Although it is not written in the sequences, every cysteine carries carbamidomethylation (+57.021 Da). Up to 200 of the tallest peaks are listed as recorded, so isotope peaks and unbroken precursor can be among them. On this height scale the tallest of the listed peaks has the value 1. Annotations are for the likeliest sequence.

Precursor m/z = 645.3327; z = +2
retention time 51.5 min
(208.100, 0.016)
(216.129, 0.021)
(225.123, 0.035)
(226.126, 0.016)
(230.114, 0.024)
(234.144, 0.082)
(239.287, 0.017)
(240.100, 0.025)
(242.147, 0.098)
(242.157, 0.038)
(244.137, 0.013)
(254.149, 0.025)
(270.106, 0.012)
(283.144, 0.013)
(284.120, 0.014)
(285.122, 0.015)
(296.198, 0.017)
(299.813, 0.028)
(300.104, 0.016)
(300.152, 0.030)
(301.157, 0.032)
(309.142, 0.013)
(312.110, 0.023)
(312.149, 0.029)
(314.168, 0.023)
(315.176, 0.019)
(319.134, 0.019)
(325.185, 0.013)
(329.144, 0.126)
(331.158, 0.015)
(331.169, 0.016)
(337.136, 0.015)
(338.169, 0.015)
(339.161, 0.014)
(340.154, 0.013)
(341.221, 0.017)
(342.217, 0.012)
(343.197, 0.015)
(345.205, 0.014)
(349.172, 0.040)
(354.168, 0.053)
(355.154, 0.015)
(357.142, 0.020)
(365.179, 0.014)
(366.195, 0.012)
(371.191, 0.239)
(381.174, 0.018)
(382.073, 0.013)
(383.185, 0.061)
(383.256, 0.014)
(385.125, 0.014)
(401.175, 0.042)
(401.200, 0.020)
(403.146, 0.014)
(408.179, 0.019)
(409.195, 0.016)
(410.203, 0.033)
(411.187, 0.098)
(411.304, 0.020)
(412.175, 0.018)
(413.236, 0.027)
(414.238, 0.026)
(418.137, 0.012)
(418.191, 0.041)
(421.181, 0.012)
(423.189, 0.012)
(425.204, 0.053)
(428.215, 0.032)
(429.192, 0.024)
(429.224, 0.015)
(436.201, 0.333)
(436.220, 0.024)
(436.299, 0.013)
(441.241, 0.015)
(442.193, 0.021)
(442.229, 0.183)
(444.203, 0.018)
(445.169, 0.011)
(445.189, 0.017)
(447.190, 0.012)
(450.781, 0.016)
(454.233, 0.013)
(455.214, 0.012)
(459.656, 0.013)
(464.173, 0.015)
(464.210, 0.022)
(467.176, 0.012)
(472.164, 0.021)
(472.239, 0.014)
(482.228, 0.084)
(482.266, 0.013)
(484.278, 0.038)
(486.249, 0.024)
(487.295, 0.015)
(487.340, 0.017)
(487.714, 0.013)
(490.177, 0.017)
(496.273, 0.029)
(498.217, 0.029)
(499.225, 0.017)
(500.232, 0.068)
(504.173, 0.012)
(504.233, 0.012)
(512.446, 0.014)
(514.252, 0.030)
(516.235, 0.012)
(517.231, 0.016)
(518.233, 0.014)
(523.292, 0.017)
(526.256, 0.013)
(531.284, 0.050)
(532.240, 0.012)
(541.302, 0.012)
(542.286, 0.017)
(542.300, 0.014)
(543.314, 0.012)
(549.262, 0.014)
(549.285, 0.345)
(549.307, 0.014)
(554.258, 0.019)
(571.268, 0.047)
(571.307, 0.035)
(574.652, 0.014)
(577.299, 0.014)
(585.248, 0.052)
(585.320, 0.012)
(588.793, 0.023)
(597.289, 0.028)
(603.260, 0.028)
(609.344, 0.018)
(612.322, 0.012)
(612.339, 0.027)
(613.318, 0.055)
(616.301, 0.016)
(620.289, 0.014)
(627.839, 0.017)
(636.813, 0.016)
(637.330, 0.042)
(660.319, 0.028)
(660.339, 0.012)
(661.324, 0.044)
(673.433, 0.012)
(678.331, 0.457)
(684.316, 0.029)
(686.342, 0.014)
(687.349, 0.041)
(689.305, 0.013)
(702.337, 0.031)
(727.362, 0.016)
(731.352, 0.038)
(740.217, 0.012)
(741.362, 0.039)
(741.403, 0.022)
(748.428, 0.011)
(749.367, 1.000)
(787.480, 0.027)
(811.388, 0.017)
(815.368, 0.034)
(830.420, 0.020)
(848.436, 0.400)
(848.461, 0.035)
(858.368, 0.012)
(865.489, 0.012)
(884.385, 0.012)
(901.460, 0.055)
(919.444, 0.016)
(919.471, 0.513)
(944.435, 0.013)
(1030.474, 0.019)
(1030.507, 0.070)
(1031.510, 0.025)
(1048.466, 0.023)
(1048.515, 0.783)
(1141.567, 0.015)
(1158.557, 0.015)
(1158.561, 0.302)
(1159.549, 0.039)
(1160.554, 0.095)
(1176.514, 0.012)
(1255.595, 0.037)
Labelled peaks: 234.144 = y2 +SK; 349.172 = y3 +D; 436.201 = y4 +S; 549.285 = y5 +L; 678.331 = y6 +E; 749.367 = y7 +A; 848.436 = y8 +V; 919.471 = y9 +A; 1048.515 = y10 +E; 588.793 = y11(2+) +Q; 242.147 = b2 +LQ; 371.191 = b3 +E; 442.229 = b4 +A; 541.302 = b5 +V; 612.339 = b6 +A; 331.158 = y3-H2O; 418.191 = y4-H2O; 531.284 = y5-H2O; 660.319 = y6-H2O; 731.352 = y7-H2O; 830.420 = y8-H2O; 901.460 = y9-H2O; 1030.507 = y10-H2O; 1158.561 = y11-H2O; 1159.549 = y11-NH3; 225.123 = b2-NH3; 354.168 = b3-NH3; 425.204 = b4-NH3; 523.292 = b5-H2O; 343.197 = a3; 414.238 = a4; 636.813 = prec-NH3(2+); 329.144 = QEA internal; 401.200 = AELS internal; 413.236 = VAEL internal; 428.215 = QEAV internal; 445.189 = ELSD internal; 1031.510 = y10-H2O iso1
Leading candidate: LQEAVAELSDSK
Match probability: 0.99
Mods: none; Chemical formula: C54H92N14O22; Calculated monoisotopic mass: 1288.6511 Da; Error: -0.2 ppm; Bonds covered: 10 of 11; Protein match: PIGF/3-ketodihydrosphingosine reductase fusion protein (SPCC1450.15, Q9Y7P2); Protein positions: 50-61; Protein's organism: Schizosaccharomyces pombe; Neutral mass: 1288.651 Da; Stretches of unproven order: S11-K12

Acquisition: The origin of the sample is Schizosaccharomyces pombe 927. Sample conditions: material: mitochondria; extract: anti-cMyc immunoprecipitate. Protease: trypsin. Mass spectrometer: timsTOF Pro.